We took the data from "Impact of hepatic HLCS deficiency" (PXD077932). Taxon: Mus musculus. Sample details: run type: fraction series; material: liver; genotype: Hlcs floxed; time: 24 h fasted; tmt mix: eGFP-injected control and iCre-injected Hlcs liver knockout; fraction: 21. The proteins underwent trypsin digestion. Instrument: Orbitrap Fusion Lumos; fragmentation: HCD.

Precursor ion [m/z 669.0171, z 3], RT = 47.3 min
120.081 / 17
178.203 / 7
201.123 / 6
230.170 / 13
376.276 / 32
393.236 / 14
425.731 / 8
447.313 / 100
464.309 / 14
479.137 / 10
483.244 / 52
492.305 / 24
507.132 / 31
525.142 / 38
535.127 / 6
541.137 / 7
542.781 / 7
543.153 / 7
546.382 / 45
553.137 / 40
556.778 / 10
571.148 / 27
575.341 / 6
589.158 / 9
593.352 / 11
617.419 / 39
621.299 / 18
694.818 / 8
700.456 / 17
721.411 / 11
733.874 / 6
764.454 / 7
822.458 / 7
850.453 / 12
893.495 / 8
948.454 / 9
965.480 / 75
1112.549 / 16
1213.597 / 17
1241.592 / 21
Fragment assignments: y1 376.28 | y2 447.31 | y3 546.38 | y4 617.42 | y5 764.45 | y6 893.50 | b3 393.24 | b4 492.31 | b5 593.35 | b6 721.41 | b7 850.45 | b7++ 425.73 | b8 965.48 | b8++ 483.24 | b9 1112.55 | b9++ 556.78 | b10 1241.59 | b10++ 621.30 | b11++ 694.82 | y5-CH4SO 700.46 | b2-NH3++ 120.08 | b5-H2O 575.34 | b8-NH3 948.45 | a4 464.31 | a7 822.46 | a10 1213.60 | internal VT 201.12 | tag ion 230.17
Top hit: RVHVTQEDFEM(+15.99)AVAK(+229.16)
Probability correct: 99%
PTMs: oxidation on M11 and a TMT 6/10/11-plex tag on K15 | Monoisotopic mass: 2004.0302 Da | Precursor mass error: -0.3 ppm | Cleavages seen: 12 of 14 | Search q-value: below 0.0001 | Protein match: 26S proteasome regulatory subunit 8 (Psmc5, P62196) | Residues: 375-389 | Neutral mass: 2004.029 Da | Residues the ladder does not order: R1-H3